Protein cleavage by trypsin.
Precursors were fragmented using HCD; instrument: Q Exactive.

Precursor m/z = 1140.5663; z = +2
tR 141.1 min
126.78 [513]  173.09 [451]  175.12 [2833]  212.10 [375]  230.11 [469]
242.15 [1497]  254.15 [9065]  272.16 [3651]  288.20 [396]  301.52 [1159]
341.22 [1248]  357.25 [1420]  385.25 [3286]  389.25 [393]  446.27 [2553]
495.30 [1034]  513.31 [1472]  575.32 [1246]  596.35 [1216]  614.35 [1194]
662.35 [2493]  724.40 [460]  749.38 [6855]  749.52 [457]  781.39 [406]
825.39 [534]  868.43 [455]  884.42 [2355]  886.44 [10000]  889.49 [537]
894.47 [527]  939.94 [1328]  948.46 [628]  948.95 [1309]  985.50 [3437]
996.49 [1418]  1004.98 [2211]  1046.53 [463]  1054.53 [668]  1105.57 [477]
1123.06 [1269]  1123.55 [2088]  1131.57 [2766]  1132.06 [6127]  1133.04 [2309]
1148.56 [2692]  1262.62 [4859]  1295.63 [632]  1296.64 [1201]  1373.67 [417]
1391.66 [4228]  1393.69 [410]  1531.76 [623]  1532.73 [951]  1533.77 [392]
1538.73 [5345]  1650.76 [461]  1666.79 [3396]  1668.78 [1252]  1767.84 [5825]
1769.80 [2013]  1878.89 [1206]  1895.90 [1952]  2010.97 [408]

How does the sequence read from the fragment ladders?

The precursor appears at m/z 1140.5663 with charge 2+; its neutral mass is 2279.118 Da.

Stepping through the y ions from the C-terminus, beginning from water plus a proton (19.018):
y1 175.12: +156.10 = R
y2 288.20: +113.08 = L/I
y3 389.25: +101.05 = T
y4 446.27: +57.02 = G
y5 575.32: +129.05 = E
y6 662.35: +87.03 = S
y7 749.38: +87.03 = S
y8 886.44: +137.06 = H
y9 985.50: +99.06 = V
y10 1148.56: +163.06 = Y
y11 1262.62: +114.06 = N
y12 1391.66: +129.04 = E
y13 1538.73: +147.07 = F
y14 1666.79: +128.06 = Q
y15 1767.84: +101.05 = T
y16 1895.90: +128.06 = Q
Subtracting the last y ion from MH+: 384.23 = a stretch that the mass alone does not identify

b ladder, starting at 1.007 for a proton, read from the N-terminus:
b2 173.09: +172.08 = maybe A + T; order not shown
b3 272.16: +99.07 = V
b4 385.25: +113.09 = L/I
b5 513.31: +128.06 = Q
b6 614.35: +101.04 = T
b8 889.49: +275.14 = maybe F + Q, or K + M(+15.99); order not shown
b? 1295.63: +406.14 = a stretch that the mass alone does not identify
b? 1531.76: +236.13 = maybe H + V; order not shown

Reading, N- to C-terminus: [172.08 Da]VLQTQFENYVHSSEGTLR (unresolved stretches are given as masses). Read L as L or I.

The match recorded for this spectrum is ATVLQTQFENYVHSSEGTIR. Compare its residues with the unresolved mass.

172.08: AT, 172.085 by calculation
Total: 2279.118 Da calculated, 2279.118 Da from the precursor.

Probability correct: 99%
Annotation: 886.44 is y8, 254.15 is b3-H2O, 749.38 is y7, 1132.06 is precursor-NH3++, 1767.84 is y15, 1538.73 is y13, 1262.62 is y11, 1391.66 is y12, 272.16 is b3, 985.50 is y9, 1666.79 is y14, 385.25 is b4, 175.12 is y1, 1131.57 is precursor-H2O++, 1148.56 is y10, 446.27 is y4, 662.35 is y6, 884.42 is y15++, 1004.98 is y17++, 1895.90 is y16, 242.15 is int. LQ, 513.31 is b5, 357.25 is a4, 996.49 is y17-NH3++, 939.94 is y16-NH3++, 341.22 is int. VLQ, 575.32 is y5, 596.35 is b6-H2O, 1878.89 is y16-NH3, 614.35 is b6, 495.30 is b5-H2O, 1054.53 is y18++, 1295.63 is b11, 948.46 is y16++, 1531.76 is b13, 889.49 is b8, 825.39 is y14-NH3++, 230.11 is int. QT, 724.40 is b7-H2O, 868.43 is y8-H2O, 173.09 is b2, 1373.67 is y12-H2O, 288.20 is y2, 389.25 is y3, 212.10 is int. QT-H2O